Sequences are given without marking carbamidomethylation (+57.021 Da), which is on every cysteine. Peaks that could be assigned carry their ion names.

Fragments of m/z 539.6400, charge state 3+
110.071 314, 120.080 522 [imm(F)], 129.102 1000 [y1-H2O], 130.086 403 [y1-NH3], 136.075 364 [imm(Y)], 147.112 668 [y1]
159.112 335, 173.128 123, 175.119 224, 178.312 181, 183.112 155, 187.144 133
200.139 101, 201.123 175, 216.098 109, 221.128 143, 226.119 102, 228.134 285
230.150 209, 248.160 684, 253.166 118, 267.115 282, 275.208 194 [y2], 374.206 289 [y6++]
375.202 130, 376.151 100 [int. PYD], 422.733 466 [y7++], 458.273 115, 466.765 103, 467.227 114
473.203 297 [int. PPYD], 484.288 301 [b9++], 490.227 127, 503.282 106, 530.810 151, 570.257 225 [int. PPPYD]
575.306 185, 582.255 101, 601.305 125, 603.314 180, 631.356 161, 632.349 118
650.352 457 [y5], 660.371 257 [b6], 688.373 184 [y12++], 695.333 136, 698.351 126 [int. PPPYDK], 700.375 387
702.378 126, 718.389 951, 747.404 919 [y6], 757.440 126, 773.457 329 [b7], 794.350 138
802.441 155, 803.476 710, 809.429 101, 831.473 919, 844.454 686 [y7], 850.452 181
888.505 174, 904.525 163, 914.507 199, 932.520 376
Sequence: LKVFDGIPPPYDKK
Est. probability: 99%
Mods: none
Calculated mass: 1615.8974 Da
Share of listed intensity explained: 43%
Bonds covered: 7 of 13
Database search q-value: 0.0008
Precursor neutral mass: 1615.898 Da
Residues the ladder does not order: L1-K2, V3-G6, P10-D12
Looks chimeric with: IRVDFSITK/2 at m/z 539.82, with y2 248.160, b5 631.356, b6 718.389, b7 831.473, b8 932.520

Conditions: Organism: Homo sapiens. Conditions of this sample: strain: HEK293T; material: cells; genotype: overexpression of Flag-tagged Amuc_2172; treatment: bait: Flag-Amuc_2172; extract: anti-Flag immunoprecipitation. Enzyme used for proteolysis: trypsin. MS2 spectra: HCD, acquired on Orbitrap Fusion Lumos.